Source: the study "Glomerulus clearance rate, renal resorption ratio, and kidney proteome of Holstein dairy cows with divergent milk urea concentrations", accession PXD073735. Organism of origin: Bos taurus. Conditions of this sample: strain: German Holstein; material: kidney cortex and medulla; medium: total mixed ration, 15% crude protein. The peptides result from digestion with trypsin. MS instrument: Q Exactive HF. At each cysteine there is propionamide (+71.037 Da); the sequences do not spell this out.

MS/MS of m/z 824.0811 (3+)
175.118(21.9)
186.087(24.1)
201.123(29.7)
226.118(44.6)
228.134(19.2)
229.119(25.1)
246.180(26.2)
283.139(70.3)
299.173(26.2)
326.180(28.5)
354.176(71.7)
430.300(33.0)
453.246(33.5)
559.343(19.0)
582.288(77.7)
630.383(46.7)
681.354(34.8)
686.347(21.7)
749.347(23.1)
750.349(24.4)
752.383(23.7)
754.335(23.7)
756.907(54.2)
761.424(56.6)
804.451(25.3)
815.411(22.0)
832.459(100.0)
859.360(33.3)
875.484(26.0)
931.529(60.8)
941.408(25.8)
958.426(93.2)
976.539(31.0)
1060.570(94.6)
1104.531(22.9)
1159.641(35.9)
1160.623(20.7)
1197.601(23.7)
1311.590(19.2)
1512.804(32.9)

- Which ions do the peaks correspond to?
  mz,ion
246.180,y2 +VK
430.300,y4 +AL
559.343,y5 +E
630.383,y6 +A
761.424,y7 +M
832.459,y8 +A
931.529,y9 +V
1060.570,y10 +E
1159.641,y11 +V
1512.804,y16
756.907,y16++
186.087,b2 +NA
299.173,b3 +I
859.360,b8
958.426,b9 +V
1311.590,b14
941.408,b9-NH3
201.123,int(ID-CO)
226.118,int(PGA)
228.134,int(GAV)
229.119,int(ID)
283.139,int(PGAG)
354.176,int(PGAGA)
453.246,int(PGAGAV)

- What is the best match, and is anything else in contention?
  NAIDDGCVVPGAGAVEVAMAEALVK - very high

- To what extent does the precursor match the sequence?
  Using the theoretical m/z of 824.0821, one obtains an error of -1.2 ppm.

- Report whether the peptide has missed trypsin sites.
  It has none.

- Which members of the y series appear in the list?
  y2, y4, y5, y6, y7, y8, y9, y10, y11 and y16.

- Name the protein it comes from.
  T-complex protein 1 subunit zeta (CCT6A, Q3MHL7), residues 400 to 424.